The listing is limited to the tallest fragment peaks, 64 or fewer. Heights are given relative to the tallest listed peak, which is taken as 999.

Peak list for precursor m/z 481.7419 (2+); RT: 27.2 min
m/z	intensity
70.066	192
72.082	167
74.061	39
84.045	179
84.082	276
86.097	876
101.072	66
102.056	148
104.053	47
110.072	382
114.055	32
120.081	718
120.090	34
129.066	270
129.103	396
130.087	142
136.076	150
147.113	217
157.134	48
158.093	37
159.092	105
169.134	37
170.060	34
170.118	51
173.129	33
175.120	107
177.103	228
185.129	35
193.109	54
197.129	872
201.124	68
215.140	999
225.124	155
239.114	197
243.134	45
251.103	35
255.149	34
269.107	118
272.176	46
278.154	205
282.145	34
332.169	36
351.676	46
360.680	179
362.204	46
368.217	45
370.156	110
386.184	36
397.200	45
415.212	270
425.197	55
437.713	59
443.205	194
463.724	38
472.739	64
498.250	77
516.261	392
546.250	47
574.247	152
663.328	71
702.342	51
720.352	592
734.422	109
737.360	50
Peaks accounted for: 74.061 is T immonium; 84.045 is E-H2O immonium; 84.082 is K-NH3 immonium; 86.097 is L/I immonium; 102.056 is a1; 104.053 is M immonium; 110.072 is H immonium; 120.081 is F immonium; 129.103 is y1-H2O; 130.087 is y1-NH3; 147.113 is y1; 215.140 is a2; 225.124 is b2-H2O; 239.114 is int. TH; 243.134 is b2; 269.107 is int. HM; 278.154 is y2; 282.145 is b3-H2O; 332.169 is y5^2; 351.676 is y6-H2O^2; 360.680 is y6^2; 370.156 is int. THM; 386.184 is int. FTH; 397.200 is y3-H2O; 415.212 is y3; 443.205 is int. GFTH; 472.739 is p-H2O^2; 498.250 is y4-H2O; 516.261 is y4; 663.328 is y5; 702.342 is y6-H2O; 720.352 is y6
Hits:
#1 EIGFTHMK: 0.99
Calculated monoisotopic mass: 961.4691 Da | Error: +0.1 ppm | Bonds covered: 6 of 7 | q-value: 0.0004 | Taxon: Gibberella zeae | Residues the ladder does not order: E1-I2

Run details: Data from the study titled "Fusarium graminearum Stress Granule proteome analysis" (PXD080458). The material is from Fusarium graminearum. Sample details: extract: stress granule-enriched fraction. Enzyme used for proteolysis: trypsin. The experiment used Q Exactive as its mass spectrometer.